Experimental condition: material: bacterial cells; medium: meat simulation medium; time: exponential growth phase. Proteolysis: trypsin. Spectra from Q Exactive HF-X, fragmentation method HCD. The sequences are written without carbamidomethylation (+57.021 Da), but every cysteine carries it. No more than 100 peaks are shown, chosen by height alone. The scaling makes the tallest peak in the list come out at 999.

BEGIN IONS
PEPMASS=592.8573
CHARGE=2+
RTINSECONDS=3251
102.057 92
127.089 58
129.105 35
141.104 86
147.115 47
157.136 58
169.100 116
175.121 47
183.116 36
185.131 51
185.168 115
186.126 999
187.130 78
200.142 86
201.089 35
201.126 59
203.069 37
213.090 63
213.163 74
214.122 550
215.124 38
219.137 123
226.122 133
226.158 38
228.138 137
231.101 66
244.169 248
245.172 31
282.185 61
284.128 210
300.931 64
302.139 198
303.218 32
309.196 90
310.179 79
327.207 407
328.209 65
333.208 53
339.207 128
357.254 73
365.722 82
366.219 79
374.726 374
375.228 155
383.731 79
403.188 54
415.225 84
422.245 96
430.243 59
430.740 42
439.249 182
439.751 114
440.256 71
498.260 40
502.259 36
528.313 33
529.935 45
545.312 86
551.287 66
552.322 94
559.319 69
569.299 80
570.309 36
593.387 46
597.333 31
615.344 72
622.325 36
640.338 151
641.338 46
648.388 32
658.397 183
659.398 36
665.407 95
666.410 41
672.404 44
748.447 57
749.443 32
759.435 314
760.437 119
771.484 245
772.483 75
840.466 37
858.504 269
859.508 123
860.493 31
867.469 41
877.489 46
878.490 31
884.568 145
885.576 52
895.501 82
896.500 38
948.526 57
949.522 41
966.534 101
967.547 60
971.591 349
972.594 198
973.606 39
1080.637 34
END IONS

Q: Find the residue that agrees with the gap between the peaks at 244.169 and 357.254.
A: The distance between the peaks is 113.085, which fits the residue mass of leucine or isoleucine (L/I), 113.084.

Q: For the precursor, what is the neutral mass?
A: Neutral mass: 1183.700 Da; formula: (m/z − 1.00728) × 2.

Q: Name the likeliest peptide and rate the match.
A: NVLVSLSDLPK
ID confidence: 0.99

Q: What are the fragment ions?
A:
a2 186.126
b2 214.122
b3 327.207
y9 971.591
y7 759.435
y8 858.504
y2 244.169
y9 isotope 972.594
y8 isotope 859.508
y7 isotope 760.437
b3-H2O 309.196
b3-NH3 310.179
a2 isotope 187.130
y3 357.254
y5 559.319
b3 isotope 328.209
internal SLSD 403.188
y1 147.115
y6 672.404
y9 2nd isotope 973.606
b2 isotope 215.124
y2-H2O 226.158
y1-H2O 129.105
y2 isotope 245.172
Apparently also in the isolation window: QVVPQLTEALS (2+), giving y2 219.137, b2 228.138, b5 552.322, b6 665.407, b8 895.501, b9 966.534